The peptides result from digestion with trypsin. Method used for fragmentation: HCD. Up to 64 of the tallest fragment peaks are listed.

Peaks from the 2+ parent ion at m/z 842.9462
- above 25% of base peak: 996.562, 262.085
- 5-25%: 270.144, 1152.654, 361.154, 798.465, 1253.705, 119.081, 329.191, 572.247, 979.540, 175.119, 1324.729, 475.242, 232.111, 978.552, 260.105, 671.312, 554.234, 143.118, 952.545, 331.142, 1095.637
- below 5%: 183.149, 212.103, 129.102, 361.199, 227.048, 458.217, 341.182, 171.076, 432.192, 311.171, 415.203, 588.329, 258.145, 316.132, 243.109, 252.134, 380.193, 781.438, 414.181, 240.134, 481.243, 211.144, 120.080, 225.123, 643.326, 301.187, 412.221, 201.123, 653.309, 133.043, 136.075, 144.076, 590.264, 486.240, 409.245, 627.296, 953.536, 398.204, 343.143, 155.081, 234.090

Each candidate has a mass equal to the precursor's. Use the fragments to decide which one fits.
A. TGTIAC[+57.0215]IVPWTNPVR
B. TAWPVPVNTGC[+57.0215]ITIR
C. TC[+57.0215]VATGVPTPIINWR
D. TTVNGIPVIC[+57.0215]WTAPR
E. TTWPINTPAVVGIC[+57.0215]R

C, TC[+57.0215]VATGVPTPIINWR.

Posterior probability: 99%
Explained peaks: immonium C(cam) = 133.043; y1 = 175.119; int PI-CO = 183.149; int PI = 211.144; int C[+57.0215]V-CO = 232.111; a2 = 234.090; int TGV-H2O = 240.134; int TGV = 258.145; int C[+57.0215]V = 260.105; b2 = 262.085; int C[+57.0215]VA = 331.142; b3-H2O = 343.143; b3 = 361.154; y2 = 361.199; int PTPI = 409.245; b4-H2O = 414.181; b4 = 432.192; y3-NH3 = 458.217; y3 = 475.242; b6-H2O = 572.247; y4 = 588.329; b6 = 590.264; b7-H2O = 671.312; y6-NH3 = 781.438; y6 = 798.465; y8-H2O = 978.552; y8-NH3 = 979.540; y8 = 996.562; y9 = 1095.637; y10 = 1152.654; y11 = 1253.705; y12 = 1324.729